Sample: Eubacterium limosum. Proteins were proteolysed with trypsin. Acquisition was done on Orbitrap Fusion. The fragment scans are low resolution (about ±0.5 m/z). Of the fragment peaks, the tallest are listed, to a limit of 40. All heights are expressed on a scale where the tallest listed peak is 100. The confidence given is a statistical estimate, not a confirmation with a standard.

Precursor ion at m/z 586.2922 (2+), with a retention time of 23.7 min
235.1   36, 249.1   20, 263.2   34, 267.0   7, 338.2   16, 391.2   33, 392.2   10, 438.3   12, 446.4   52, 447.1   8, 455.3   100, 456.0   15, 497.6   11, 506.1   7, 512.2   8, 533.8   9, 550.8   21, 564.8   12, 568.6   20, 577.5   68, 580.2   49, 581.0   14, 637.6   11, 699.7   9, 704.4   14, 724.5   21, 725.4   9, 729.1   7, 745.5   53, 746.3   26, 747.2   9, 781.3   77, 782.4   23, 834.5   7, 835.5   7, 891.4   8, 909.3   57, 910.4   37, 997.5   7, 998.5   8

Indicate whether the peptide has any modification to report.
No, there is none to report.

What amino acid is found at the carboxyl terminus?
R, arginine.

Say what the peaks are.
- 235.1: a_2
- 263.2: b_2
- 338.2: y_2
- 391.2: b_3
- 392.2: b_3 iso1
- 455.3: y_8^2
- 577.5: prec-H2O^2
- 580.2: y_4
- 637.6: y_5
- 704.4: b_7-NH3
- 724.5: y_6
- 725.4: y_6 iso1
- 781.3: y_7
- 782.4: y_7 iso1
- 834.5: b_8
- 891.4: y_8-H2O
- 909.3: y_8
- 910.4: y_8 iso1
- 997.5: b_9

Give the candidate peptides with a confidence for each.
YVQGSGELYR
Match confidence: 99%

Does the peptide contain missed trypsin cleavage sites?
Zero.

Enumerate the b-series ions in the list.
b2, b3, b8 and b9.